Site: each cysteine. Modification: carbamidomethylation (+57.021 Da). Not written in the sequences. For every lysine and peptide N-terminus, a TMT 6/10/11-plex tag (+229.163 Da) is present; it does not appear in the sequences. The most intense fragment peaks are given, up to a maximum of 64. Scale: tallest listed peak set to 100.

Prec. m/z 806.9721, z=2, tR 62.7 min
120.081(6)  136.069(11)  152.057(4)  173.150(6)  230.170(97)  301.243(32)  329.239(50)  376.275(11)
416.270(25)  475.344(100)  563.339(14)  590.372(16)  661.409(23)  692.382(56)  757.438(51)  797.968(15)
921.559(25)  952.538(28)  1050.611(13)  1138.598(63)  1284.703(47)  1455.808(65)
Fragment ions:
475.34,y2
590.37,y3
661.41,y4
921.56,y6
1050.61,y7
1284.70,y9
329.24,b1
416.27,b2
563.34,b3
692.38,b4
952.54,b6
1138.60,b8
301.24,a1
797.97,precursor-18^2+
120.08,imm F
230.17,intact tag
Match: VSFELFADKV (prob. 99%)
Mods: only the fixed ones
Formula: C71[13C]8H123N13[15N]2O20
Mass error: +1.2 ppm
Explained intensity: 80%
Backbone bonds with an ion: 7 of 9
From protein: Peptidyl-prolyl cis-trans isomerase A (PPIA, P62937)
Taxon: Homo sapiens

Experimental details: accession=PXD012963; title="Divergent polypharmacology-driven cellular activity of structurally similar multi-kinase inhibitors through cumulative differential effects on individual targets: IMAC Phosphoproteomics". Sample species: Homo sapiens. H1155 cells treated 3 h with 1 µM drug or DMSO; TMT 6-plex labelling, basic pH reversed-phase fractionation into 12 fractions, IMAC phosphopeptide enrichment; nano C18 LC, 120 min gradient, Q Exactive Plus data-dependent MS/MS. Sample details: strain: NCI-H1155; material: cells; health: lung cancer cell line; dose: 1 µM; time: 3 h; extract: IMAC phosphopeptide enrichment; tmt channels: DMSO vehicle, foretinib, cabozantinib (duplicates each). Proteolytic enzyme: trypsin.